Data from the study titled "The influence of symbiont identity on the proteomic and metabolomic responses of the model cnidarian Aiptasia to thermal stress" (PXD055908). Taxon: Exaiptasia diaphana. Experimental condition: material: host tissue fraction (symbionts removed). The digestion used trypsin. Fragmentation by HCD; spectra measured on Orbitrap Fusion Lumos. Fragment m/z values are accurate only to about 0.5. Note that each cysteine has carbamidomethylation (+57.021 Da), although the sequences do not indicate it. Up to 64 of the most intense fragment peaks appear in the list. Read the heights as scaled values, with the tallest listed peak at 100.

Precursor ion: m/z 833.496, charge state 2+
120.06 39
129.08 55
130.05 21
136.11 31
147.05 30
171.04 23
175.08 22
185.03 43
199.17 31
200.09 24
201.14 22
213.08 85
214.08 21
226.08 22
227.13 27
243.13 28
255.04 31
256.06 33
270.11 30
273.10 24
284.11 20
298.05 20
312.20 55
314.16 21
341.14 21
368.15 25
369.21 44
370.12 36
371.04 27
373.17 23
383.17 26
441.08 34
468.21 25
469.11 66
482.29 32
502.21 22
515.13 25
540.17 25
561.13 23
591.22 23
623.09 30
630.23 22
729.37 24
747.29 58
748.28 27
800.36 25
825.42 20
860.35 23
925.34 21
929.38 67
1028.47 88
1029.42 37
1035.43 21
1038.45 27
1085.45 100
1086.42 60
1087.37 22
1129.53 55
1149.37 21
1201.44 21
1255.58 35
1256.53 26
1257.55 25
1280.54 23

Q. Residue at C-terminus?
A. Residue: lysine (K).

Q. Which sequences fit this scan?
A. VLVVGIGPAISVDELGK
Probability correct: 0.99

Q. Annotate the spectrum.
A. 129.08 is y1-H2O, 147.05 is y1, 185.03 is a2, 213.08 is b2, 284.11 is a3, 312.20 is b3, 383.17 is a4, 468.21 is b5, 561.13 is y5, 729.37 is y7-H2O, 747.29 is y7, 748.28 is y7 isotope, 860.35 is y8, 1028.47 is y10, 1029.42 is y10 isotope, 1085.45 is y11, 1086.42 is y11 isotope, 1255.58 is y13, 1256.53 is y13 isotope

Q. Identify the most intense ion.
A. m/z 1085.45 is identified as y11, representing the last 11 residues (GPAISVDELGK), charge 1+.

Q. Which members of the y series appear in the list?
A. y1, y5, y7, y8, y10, y11 and y13.